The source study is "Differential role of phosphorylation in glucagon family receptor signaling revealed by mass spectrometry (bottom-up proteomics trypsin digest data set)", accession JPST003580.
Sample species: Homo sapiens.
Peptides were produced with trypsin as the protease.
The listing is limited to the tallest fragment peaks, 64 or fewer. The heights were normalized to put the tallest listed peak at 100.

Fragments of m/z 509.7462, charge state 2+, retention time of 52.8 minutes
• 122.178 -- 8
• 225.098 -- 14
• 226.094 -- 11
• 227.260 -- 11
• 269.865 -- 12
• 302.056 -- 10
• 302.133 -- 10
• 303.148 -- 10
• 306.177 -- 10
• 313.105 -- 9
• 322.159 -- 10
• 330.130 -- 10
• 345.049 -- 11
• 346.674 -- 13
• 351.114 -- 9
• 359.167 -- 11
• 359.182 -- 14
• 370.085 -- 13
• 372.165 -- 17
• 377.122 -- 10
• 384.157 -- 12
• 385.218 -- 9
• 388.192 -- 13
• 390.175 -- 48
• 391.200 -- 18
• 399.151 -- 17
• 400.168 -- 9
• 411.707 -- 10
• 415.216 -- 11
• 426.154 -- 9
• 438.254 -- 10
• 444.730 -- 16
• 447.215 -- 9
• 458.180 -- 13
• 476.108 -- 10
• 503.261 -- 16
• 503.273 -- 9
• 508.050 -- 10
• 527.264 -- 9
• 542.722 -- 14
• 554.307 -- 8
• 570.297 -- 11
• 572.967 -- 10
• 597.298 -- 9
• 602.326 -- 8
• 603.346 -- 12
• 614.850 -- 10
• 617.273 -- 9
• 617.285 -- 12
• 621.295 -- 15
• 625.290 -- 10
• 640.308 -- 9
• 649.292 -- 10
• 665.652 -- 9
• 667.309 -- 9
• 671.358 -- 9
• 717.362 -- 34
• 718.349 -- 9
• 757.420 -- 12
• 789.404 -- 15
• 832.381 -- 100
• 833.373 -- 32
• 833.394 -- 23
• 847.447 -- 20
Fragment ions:
  303.148 y2 +HF
  390.175 y3 +S
  503.261 y4 +L
  602.326 y5 +V
  717.362 y6 +D
  359.182 y6++
  832.381 y7 +D
  302.133 b3 +SVD
  372.165 y3-H2O
  399.151 b4-H2O
  330.130 internal-VDD
  415.216 internal-DVLS
Likeliest peptide: SVDDVLSHF
Est. probability: 99%
Other contenders: none close
Elemental formula: C45H67N11O16
Error: +1.1 ppm
Protein match: Dynein axonemal assembly factor 5 (DNAAF5, Q86Y56)
Measured neutral mass: 1017.478 Da
Peptide ends: one end was not made by the enzyme
Order taken from the database: S1-V2, H8-F9